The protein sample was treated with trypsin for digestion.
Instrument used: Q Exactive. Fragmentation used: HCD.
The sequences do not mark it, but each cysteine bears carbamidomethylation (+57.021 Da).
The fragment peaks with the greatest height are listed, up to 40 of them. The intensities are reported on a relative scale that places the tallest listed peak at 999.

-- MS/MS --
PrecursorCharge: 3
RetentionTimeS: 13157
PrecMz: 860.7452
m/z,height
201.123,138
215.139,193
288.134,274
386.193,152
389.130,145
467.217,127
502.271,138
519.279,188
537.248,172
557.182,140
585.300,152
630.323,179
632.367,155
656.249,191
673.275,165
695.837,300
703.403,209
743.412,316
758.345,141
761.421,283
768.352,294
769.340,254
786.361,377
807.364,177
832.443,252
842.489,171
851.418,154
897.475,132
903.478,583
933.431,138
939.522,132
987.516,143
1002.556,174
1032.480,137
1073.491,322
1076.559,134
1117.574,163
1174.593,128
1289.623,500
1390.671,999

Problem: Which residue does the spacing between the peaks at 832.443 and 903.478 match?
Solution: A residue mass of 71.037, that of alanine (A), matches the observed gap of 71.035.

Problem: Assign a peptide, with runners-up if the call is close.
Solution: QTGGDDVLFGTVTN[Deamidated]GDVAEAIEAATK
Confidence: 99%
Next best: n/a

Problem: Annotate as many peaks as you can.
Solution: {"1390.67": "y14", "903.48": "y9", "1289.62": "y13", "786.36": "b8", "1073.49": "b11-H2O", "695.84": "y14 2+", "768.35": "b8-H2O", "769.34": "b8-NH3", "832.44": "y8", "703.40": "y7", "656.25": "b7-NH3", "519.28": "y5", "1002.56": "y10", "673.28": "b7", "1117.57": "y11", "632.37": "y6", "389.13": "int TN[Deamidated]GD", "557.18": "b6-NH3", "933.43": "b9", "201.12": "int TV", "1174.59": "y12"}

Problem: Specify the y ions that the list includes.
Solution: y5, y6, y7, y8, y9, y10, y11, y12, y13 and y14.

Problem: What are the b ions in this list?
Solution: b7, b8 and b9.

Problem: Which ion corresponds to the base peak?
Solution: The signal at m/z 1390.671 is annotated y14: the last 14 residues (TNGDVAEAIEAATK), charge 1+.